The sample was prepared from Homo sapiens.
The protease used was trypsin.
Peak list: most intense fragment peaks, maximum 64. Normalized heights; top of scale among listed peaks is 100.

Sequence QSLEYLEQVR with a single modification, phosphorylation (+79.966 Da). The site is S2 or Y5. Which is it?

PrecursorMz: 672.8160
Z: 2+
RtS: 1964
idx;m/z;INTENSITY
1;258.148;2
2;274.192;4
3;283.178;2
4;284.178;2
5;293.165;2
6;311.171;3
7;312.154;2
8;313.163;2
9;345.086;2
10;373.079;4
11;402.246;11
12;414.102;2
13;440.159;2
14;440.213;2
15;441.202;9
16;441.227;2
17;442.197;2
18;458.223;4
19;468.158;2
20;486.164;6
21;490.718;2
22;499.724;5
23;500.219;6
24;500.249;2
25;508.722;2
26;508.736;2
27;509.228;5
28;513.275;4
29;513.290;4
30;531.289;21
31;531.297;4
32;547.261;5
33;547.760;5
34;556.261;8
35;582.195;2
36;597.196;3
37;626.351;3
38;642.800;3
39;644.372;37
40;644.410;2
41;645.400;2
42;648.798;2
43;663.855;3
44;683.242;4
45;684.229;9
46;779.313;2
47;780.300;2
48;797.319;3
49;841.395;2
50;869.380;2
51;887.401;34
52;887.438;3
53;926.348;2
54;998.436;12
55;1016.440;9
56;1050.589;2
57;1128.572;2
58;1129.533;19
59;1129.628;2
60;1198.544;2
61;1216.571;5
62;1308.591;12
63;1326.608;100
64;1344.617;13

The signal assigned to y6 at 887.401, y7 at 1016.440 and y8 at 1129.533 is compatible with Y5 and not with S2. The peptide is QSLEY[Phospho]LEQVR; the site is Y5.

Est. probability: 0.99
Marked peaks:
274.192	y2
311.171	b3-H2O
312.154	b3-NH3
345.086	internal EY[Phospho]-CO
373.079	internal EY[Phospho]
402.246	y3
440.213	b4-H2O
441.202	b4-NH3
458.223	b4
486.164	internal LEY[Phospho]
499.724	y7-H2O++
500.219	y7-NH3++
508.722	y7++
513.275	y4-H2O
531.289	y4
556.261	y8-H2O++
626.351	y5-H2O
644.372	y5
683.242	b5-H2O
684.229	b5-NH3
797.319	b6-NH3
869.380	y6-H2O
887.401	y6
926.348	b7-NH3
998.436	y7-H2O
1016.440	y7
1129.533	y8
1198.544	y9-H2O
1216.571	y9
1344.617	prec